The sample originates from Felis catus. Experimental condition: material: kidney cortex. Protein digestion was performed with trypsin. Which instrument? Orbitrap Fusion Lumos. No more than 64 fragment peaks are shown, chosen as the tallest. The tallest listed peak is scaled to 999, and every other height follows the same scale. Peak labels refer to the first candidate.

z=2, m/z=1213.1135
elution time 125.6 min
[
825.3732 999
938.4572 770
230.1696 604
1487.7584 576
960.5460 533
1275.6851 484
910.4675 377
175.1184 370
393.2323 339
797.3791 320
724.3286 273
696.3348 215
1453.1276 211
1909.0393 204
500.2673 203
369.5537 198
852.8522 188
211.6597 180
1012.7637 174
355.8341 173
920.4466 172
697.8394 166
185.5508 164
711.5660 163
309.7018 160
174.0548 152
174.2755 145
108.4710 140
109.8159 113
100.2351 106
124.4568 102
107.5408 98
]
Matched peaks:
175.12,y1 +R
960.55,y9
1275.69,y12 +SID
1487.76,y14 +PD
393.23,b1 +[TMT6plex]-Y
724.33,b4 +C[Carbamidomethyl]GN
825.37,b5 +T
938.46,b6 +I
920.45,b6-H2O
696.33,a4
797.38,a5
910.47,a6
230.17,tag ion
Likeliest peptide: [TMT6plex]-YC[Carbamidomethyl]GNTIPDSIDTSSNIALVR (fairly high, 90%)
Calculated mass: 2424.2158 Da; Error: -1.4 ppm; Share of listed intensity explained: 67%; Protein match: Cubilin (CUBN, A0ABI7YTC7); Position in protein: 2407-2426; Protein's organism: Felis catus; Neutral mass: 2424.212 Da